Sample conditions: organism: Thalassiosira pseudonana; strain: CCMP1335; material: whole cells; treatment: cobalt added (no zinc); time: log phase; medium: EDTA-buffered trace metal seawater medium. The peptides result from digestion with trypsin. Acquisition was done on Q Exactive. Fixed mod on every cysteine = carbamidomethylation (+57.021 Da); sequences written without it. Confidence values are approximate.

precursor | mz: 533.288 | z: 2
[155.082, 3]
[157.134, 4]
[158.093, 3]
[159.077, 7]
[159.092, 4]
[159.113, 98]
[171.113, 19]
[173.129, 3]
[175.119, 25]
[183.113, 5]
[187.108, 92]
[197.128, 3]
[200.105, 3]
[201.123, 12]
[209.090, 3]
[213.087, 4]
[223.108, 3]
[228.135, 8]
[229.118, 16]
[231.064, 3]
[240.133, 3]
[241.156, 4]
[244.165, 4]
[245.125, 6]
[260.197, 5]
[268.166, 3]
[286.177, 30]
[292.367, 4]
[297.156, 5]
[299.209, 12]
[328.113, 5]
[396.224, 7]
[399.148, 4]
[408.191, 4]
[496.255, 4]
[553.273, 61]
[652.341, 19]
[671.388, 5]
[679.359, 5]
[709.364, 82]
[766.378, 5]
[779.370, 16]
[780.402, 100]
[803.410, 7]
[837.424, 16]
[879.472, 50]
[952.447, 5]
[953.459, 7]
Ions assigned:
158.09,y_1-NH3
159.11,a_2
171.11,int. VA
175.12,y_1
187.11,b_2
228.14,int. VAG
245.13,y_2-NH3
268.17,b_3-H2O
286.18,b_3
396.22,b_5-H2O
408.19,y_3-NH3
496.26,y_4
553.27,y_5
652.34,y_6
709.36,y_7
780.40,y_8
879.47,y_9
Match: SVVAGVGAYSR
Probability correct: 0.99
Modified residues: none; Formula: C46H76N14O15; Backbone bonds with an ion: 7 of 10; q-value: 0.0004; Protein match: Acyl-coenzyme A dehydrogenase (THAPS_269316, B5YP04); Location: 366-376; Neutral mass: 1064.561 Da; Stretches of unproven order: S1-V2, A8-S10